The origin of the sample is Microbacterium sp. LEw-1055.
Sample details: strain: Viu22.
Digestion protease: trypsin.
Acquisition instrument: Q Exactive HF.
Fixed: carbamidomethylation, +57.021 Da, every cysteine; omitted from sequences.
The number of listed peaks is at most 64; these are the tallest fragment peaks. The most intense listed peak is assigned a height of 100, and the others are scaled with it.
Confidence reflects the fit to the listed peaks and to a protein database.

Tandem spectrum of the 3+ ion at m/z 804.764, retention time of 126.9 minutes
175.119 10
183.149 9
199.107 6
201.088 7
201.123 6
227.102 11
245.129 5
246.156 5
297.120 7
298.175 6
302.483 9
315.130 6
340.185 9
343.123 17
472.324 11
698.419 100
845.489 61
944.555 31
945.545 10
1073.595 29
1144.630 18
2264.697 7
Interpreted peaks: y1 = 175.119, y2 = 246.156, y4 = 472.324, y6 = 698.419, y7 = 845.489, y8 = 944.555, y9 = 1073.595, y10 = 1144.630, b4-H2O = 343.123, int(PE-CO) = 199.107, int(AE) = 201.088, int(LS) = 201.123, int(PE) = 227.102, int(FP) = 245.129, int(SPL) = 298.175, int(PEL) = 340.185
Interpretation: ESGSPLSVGLVGNAAEVFPELLAR 90%
Modifications: none
Elemental formula: C107H174N28O35
Calculated mass: 2411.2696 Da
Explained intensity: 87%
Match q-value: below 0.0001
Measured neutral mass: 2411.270 Da